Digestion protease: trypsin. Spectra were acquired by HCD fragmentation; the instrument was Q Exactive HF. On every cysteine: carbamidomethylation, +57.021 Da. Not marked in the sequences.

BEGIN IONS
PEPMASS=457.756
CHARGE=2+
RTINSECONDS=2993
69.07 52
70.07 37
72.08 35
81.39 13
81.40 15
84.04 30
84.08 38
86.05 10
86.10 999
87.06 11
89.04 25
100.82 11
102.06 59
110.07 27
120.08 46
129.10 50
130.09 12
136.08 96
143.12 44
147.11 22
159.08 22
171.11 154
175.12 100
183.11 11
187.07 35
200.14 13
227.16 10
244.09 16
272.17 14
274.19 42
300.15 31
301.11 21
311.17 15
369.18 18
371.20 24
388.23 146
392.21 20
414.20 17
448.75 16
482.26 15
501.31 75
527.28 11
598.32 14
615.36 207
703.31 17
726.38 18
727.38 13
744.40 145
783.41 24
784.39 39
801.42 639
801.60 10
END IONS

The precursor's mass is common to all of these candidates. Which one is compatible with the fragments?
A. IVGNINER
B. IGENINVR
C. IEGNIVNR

B
b and y ions matched in the spectrum: 2 for A, 11 for B and 8 for C.

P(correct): 0.99
Assigned peaks: immonium V (72.08); immonium E-18 (84.04); immonium L/I (86.10); immonium N (87.06); immonium E (102.06); a2 (143.12); internal GE-28 (159.08); b2 (171.11); y1 (175.12); internal GE (187.07); internal EN (244.09); y2 (274.19); b3 (300.15); internal GEN (301.11); y3-17 (371.20); y3 (388.23); y7-18^2+ (392.21); b4 (414.20); precursor-18^2+ (448.75); y4 (501.31); b5 (527.28); y5 (615.36); y6-18 (726.38); y6-17 (727.38); y6 (744.40); y7-18 (783.41); y7-17 (784.39); y7 (801.42)